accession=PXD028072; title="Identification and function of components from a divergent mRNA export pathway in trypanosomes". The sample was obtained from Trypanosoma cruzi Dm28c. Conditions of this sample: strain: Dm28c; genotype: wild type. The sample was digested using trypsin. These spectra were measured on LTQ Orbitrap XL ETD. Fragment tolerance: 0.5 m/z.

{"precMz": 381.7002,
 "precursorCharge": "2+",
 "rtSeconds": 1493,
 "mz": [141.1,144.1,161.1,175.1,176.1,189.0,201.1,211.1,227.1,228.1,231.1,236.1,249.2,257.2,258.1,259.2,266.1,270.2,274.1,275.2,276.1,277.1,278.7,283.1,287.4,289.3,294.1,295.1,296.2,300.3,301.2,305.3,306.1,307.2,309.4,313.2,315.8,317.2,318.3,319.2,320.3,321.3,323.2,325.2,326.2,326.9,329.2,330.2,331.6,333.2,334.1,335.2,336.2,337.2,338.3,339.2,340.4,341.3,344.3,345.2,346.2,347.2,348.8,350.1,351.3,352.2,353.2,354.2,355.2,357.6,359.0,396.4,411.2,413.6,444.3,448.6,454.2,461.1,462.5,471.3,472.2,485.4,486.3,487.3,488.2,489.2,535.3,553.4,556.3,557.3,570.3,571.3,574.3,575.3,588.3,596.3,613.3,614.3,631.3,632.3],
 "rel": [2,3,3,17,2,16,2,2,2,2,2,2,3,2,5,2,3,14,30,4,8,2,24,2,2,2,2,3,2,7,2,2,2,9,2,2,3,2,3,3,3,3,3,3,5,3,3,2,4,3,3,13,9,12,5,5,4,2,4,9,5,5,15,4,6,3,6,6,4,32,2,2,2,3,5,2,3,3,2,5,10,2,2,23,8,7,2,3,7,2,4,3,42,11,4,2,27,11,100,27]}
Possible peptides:
1. MGSNVVR, probable
Intensity explained: 52%; Observed mass: 761.386 Da
Explained peaks: y1 175.1; b2 189.0; b3-H2O 258.1; y2 274.1; b3 276.1; y5-H2O 2+ 278.7; y6-H2O 2+ 307.2; b5-NH3 472.2; y4 487.3; y4 M+1 488.2; y5-H2O 556.3; b6-H2O 570.3; y5 574.3; y5 M+1 575.3; b6 588.3; y6-H2O 613.3; y6 631.3; y6 M+1 632.3